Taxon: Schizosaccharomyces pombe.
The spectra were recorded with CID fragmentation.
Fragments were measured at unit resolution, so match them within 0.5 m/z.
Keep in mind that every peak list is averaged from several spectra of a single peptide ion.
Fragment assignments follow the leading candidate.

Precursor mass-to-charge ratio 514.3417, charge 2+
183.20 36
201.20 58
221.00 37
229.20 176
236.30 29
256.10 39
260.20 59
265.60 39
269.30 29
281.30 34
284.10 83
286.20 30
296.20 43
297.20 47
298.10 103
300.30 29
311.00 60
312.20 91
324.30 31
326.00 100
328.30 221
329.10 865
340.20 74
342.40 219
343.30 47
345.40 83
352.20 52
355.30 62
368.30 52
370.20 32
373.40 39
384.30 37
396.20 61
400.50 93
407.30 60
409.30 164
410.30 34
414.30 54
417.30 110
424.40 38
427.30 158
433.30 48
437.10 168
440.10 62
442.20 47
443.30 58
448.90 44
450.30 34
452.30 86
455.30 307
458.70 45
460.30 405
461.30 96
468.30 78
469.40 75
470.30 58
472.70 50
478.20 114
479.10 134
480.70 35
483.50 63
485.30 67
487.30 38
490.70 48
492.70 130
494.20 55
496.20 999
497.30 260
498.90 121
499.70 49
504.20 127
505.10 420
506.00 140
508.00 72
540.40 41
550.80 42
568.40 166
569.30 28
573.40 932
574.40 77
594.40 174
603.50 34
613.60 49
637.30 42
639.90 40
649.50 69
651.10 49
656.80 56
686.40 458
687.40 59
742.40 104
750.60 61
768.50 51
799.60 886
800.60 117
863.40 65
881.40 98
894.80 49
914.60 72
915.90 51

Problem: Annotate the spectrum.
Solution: 201.20 a2, 229.20 b2, 260.20 y2, 324.30 b3-H2O, 355.30 y3-H2O, 373.40 y3, 400.50 y7^2, 427.30 a4, 443.30 y4-NH3, 455.30 b4, 460.30 y4, 461.30 y4 iso1, 505.10 precursor-H2O^2, 568.40 b5, 569.30 b5 iso1, 573.40 y5, 574.40 y5 iso1, 686.40 y6, 687.40 y6 iso1, 768.50 b7, 799.60 y7, 800.60 y7 iso1, 914.60 y8

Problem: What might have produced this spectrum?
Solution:
- LDLILSLLK	99%